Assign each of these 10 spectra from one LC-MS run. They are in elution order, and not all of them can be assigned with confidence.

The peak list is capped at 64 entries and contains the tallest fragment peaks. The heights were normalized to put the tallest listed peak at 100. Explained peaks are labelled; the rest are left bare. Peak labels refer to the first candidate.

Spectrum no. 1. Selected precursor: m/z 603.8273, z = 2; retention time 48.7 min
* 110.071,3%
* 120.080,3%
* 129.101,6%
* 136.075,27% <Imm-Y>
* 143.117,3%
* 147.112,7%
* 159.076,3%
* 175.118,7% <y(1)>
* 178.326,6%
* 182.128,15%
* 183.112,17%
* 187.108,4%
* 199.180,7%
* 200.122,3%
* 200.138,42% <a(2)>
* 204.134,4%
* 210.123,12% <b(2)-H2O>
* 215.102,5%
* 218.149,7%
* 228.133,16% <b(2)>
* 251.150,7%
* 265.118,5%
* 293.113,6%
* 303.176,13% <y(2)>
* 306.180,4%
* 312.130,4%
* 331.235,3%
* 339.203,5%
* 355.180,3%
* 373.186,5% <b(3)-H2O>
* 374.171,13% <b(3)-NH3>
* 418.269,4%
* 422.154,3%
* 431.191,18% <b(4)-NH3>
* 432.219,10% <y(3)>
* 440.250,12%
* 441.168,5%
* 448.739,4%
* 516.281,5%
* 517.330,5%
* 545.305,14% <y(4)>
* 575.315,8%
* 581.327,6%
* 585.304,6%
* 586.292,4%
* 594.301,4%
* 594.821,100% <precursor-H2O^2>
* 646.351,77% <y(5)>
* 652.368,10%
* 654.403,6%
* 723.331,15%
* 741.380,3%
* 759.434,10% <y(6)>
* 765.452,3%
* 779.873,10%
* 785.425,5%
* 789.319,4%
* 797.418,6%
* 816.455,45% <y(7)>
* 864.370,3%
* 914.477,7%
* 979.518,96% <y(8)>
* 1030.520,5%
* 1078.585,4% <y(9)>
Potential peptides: {"QVYGITLEQR": 0.99}
Calculated monoisotopic mass: 1205.6404 Da | Bond coverage: 9 of 9 | Stretches of unproven order: none

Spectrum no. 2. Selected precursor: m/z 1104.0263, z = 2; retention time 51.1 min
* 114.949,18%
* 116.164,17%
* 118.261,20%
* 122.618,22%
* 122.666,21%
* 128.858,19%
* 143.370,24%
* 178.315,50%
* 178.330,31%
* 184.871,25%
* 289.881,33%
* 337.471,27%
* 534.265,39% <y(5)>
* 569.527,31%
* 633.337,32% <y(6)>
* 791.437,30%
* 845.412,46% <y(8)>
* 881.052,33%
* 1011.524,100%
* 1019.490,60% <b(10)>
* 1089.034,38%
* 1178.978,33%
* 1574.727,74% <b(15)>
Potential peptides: {"SRGSGQALFDQQSPDVSGGWK": 0.60, "another sequence or form": 0.40}

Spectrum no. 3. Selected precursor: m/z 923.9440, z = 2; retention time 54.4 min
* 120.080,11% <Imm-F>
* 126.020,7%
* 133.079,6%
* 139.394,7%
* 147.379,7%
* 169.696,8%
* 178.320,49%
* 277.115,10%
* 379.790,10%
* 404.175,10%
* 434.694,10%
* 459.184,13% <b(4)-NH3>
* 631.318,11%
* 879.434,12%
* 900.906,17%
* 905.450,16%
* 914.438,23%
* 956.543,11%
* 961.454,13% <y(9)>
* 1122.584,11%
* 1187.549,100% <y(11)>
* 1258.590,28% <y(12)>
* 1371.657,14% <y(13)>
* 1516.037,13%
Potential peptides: {"QAFELAPEGSNDEAQLK": 0.90}
Calculated monoisotopic mass: 1845.8745 Da | Bond coverage: 4 of 16 | Stretches of unproven order: Q1-E4, P7-E8, G9-K17

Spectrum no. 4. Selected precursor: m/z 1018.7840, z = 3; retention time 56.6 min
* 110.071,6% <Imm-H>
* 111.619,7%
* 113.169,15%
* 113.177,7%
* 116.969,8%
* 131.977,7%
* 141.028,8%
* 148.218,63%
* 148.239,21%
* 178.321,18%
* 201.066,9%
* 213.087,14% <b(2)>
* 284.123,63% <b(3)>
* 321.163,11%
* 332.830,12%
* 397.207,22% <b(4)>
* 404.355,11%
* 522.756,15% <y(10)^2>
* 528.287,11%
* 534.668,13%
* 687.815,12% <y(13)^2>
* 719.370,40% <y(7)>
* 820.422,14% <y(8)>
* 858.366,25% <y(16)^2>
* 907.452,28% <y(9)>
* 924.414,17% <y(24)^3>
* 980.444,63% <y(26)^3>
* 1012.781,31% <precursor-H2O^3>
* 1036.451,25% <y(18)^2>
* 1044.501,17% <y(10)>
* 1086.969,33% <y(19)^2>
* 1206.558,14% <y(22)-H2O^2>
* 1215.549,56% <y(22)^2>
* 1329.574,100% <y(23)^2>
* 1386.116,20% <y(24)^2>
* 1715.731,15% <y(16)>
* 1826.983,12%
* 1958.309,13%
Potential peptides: {"DPALC(nem)GSLTC(nem)KPEDDSQHSTPASTTSR": 0.90}
Calculated monoisotopic mass: 3053.3342 Da | Bond coverage: 13 of 26 | Stretches of unproven order: G6-L8, C10-K11, P12-D14, D15-Q17, P21-R27

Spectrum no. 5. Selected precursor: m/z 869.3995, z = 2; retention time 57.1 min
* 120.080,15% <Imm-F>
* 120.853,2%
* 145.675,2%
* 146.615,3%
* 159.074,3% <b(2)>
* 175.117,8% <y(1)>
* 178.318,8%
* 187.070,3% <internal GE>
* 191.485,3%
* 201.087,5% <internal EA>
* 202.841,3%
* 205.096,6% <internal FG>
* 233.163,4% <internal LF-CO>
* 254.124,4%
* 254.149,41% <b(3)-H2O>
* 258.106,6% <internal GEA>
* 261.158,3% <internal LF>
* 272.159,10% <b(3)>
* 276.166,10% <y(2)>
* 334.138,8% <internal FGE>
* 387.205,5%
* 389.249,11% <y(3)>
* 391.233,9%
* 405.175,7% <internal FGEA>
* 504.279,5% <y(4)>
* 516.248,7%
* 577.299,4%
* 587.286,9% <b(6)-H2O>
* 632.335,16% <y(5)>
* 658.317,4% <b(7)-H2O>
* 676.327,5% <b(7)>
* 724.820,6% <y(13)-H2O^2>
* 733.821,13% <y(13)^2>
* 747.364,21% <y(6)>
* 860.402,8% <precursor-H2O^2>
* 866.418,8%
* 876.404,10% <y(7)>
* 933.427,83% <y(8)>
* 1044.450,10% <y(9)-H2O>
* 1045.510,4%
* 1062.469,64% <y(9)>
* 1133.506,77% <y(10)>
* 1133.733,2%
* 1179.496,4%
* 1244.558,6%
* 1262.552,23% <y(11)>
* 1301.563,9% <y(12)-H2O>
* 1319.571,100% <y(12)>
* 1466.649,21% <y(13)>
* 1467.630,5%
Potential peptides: {"ASLFGEAEGEDQDITR": 0.99}
Calculated monoisotopic mass: 1736.7853 Da | Bond coverage: 14 of 15 | Stretches of unproven order: A1-S2

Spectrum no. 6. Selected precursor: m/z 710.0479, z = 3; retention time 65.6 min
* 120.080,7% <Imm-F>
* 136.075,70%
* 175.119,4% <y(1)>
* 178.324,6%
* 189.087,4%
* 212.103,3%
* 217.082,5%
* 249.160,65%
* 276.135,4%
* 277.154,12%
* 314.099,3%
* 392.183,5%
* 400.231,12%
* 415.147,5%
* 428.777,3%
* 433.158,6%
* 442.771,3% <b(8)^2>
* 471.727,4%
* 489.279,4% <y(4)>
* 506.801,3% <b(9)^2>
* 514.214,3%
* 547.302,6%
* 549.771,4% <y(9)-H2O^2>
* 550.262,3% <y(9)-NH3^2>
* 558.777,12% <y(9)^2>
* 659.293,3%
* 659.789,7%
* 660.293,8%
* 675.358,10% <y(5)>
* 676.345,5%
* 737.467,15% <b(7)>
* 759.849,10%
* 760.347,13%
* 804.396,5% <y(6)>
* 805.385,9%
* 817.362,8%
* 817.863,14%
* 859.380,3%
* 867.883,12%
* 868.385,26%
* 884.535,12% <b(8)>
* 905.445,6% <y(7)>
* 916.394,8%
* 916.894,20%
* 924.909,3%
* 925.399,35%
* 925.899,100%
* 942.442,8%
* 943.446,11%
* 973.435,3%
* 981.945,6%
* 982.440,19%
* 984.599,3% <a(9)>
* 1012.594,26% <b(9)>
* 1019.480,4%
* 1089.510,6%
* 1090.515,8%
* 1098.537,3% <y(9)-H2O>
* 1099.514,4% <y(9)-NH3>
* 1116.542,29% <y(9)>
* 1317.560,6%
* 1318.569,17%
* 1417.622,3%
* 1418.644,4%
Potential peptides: {"LGLRPTVFQPNTEWSQVR": 0.99}
Calculated monoisotopic mass: 2127.1225 Da | Bond coverage: 8 of 17 | Stretches of unproven order: L1-V7, P10-N11, S15-V17
Looks chimeric with: YLDTDTVC(nem)FHEEFPQR, 3+, precursor 708.98. Ions: 277.154 (b(2)), 392.183 (b(3)), 400.231 (y(3)), 547.302 (y(4)), 676.345 (y(5)), 805.385 (y(6)), 942.442 (y(7)), 1089.510 (y(8)), 1317.560 (y(9))

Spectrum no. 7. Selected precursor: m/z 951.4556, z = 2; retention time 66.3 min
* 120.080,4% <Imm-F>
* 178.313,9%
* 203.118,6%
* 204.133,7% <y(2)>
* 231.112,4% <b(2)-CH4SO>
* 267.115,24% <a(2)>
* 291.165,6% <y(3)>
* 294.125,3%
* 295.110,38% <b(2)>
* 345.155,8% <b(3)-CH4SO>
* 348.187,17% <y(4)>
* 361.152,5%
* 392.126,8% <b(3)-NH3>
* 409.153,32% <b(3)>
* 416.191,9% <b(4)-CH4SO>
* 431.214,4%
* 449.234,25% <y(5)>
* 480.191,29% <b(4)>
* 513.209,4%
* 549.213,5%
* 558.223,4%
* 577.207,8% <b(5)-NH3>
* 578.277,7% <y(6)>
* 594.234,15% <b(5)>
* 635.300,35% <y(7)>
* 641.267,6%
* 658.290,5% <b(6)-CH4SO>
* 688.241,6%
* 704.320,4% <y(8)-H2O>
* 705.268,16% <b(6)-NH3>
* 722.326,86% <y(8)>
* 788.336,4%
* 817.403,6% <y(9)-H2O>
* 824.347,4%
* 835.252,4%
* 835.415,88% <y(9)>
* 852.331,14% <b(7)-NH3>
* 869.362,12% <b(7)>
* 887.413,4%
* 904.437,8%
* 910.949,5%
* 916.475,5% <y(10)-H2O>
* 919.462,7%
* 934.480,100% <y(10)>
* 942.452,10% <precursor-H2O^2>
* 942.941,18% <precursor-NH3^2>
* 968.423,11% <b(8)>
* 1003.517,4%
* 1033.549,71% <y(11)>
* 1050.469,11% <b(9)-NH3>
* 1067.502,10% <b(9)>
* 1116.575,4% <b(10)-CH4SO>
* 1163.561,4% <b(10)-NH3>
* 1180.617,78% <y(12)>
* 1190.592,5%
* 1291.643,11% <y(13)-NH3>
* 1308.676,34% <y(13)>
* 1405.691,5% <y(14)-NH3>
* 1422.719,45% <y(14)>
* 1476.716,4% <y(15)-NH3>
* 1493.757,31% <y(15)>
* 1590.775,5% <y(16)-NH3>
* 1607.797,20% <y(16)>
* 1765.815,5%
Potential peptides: {"M(ox)FNANQFVVLSGETGSGK": 0.99}
Calculated monoisotopic mass: 1900.8989 Da | Bond coverage: 15 of 17 | Stretches of unproven order: M1-F2, G17-K18

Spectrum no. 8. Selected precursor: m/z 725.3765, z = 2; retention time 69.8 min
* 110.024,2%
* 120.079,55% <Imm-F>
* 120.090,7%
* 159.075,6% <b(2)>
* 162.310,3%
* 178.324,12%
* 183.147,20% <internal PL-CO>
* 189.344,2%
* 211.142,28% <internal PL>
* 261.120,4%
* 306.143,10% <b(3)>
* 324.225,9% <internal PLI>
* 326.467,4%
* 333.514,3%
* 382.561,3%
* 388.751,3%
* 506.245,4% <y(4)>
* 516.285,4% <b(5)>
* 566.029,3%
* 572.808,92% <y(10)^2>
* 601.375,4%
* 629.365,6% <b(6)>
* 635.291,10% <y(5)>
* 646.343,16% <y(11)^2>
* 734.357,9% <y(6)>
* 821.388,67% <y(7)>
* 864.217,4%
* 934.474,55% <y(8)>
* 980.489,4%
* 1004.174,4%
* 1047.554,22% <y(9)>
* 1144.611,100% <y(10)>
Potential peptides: {"TGFPLISVEETEK": 0.99}
Calculated monoisotopic mass: 1448.7399 Da | Bond coverage: 8 of 12 | Stretches of unproven order: T1-G2, E10-K13

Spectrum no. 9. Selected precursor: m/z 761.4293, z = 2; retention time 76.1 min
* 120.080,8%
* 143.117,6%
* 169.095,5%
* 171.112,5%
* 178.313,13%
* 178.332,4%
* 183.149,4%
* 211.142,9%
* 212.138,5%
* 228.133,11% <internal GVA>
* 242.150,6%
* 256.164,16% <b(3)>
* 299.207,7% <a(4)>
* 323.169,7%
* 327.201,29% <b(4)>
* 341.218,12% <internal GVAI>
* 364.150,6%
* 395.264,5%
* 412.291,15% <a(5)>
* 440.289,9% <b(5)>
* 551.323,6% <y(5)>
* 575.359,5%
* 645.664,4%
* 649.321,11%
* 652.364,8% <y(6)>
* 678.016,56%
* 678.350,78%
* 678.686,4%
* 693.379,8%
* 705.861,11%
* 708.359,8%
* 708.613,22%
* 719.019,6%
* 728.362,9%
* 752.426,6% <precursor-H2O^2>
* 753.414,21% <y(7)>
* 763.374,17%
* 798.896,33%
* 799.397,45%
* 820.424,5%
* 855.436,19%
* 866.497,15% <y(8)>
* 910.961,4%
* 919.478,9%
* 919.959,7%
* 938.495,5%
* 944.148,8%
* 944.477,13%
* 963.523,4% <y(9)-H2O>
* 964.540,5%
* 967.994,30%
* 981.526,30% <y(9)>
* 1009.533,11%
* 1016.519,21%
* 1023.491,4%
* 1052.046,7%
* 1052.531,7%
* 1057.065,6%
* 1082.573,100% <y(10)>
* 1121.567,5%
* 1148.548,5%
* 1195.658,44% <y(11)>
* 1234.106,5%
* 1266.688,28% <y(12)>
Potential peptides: {"VGVAITDLTTGLYAK": 0.99}
Calculated monoisotopic mass: 1520.8450 Da | Bond coverage: 8 of 14 | Stretches of unproven order: V1-V3, G11-K15

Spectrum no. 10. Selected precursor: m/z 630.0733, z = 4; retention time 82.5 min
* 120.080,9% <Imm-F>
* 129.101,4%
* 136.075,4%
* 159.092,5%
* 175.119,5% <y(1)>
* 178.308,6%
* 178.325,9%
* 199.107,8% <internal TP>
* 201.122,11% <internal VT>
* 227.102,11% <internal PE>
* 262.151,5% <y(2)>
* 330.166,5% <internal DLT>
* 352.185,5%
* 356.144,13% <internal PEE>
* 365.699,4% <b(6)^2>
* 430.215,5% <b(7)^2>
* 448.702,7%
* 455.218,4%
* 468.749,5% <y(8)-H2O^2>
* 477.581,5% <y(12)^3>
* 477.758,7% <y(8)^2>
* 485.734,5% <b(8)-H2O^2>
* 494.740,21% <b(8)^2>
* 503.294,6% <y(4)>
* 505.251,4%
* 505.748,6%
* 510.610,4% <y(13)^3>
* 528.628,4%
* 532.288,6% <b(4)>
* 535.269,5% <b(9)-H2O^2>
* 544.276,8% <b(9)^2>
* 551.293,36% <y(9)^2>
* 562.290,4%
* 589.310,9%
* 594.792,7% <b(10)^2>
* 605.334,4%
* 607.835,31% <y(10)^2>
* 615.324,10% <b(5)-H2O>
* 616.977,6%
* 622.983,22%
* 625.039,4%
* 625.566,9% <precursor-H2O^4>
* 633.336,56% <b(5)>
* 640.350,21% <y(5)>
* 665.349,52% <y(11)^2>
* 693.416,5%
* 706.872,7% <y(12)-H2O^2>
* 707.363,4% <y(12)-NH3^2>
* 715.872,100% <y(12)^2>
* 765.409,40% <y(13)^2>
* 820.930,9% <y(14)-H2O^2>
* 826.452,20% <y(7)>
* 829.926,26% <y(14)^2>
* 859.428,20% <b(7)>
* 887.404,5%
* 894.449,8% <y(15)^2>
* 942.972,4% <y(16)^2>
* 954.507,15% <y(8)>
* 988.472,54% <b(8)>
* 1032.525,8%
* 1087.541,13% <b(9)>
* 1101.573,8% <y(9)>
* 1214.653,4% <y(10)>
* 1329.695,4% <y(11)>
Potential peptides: {"FRDLTPEEVTDLFQSVHQISR": 0.99}
Calculated monoisotopic mass: 2516.2660 Da | Bond coverage: 15 of 20 | Stretches of unproven order: F1-L4, S15-V16, Q18-I19

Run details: The study's record names Yarrowia lipolytica and Rhodotorula toruloides. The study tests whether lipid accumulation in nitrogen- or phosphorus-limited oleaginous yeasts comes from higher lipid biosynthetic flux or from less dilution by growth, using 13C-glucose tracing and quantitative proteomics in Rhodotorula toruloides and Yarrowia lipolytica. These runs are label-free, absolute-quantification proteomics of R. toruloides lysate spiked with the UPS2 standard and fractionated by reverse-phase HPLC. Experimental condition: strain: IFO0880; material: cells; method: label-free data-dependent acquisition, Orbitrap Fusion Lumos. Proteolysis: trypsin. Precursor fragmentation: HCD.